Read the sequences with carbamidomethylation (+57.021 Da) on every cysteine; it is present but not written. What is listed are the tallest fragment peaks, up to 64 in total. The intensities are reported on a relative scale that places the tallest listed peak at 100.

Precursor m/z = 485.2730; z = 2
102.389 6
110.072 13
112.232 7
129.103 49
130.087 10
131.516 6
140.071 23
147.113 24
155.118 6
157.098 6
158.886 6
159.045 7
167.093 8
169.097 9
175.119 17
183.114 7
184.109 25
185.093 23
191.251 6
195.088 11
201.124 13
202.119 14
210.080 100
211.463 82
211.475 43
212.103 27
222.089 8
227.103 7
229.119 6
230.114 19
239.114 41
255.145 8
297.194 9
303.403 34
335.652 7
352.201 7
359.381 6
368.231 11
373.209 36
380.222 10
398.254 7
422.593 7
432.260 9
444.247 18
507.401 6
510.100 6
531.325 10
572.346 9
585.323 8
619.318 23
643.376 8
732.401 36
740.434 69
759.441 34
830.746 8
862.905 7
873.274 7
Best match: QTPAKAPEK
Conf.: 0.99
Close rivals: none close
Molecular formula: C42H72N12O14 | Precursor mass error: +2.4 ppm | Explained intensity: 29% | Cleavages seen: 6 of 8 | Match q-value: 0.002 | Order taken from the database: Q1-T2, P7-E8
Interpreted peaks: 129.103: y1-H2O, 130.087: y1-NH3, 147.113: y1, 202.119: a2, 212.103: b2-H2O, 230.114: b2, 297.194: internal PAK, 368.231: internal PAKA, 373.209: y3, 444.247: y4, 572.346: y5, 643.376: y6, 740.434: y7

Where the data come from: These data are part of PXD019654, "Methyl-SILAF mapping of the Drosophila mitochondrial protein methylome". The sample derives from Drosophila melanogaster. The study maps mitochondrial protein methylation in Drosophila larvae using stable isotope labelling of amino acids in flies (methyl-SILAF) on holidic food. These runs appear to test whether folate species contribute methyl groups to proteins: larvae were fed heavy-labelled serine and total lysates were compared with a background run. Protein digestion was performed with trypsin. Peptide fragmentation: HCD.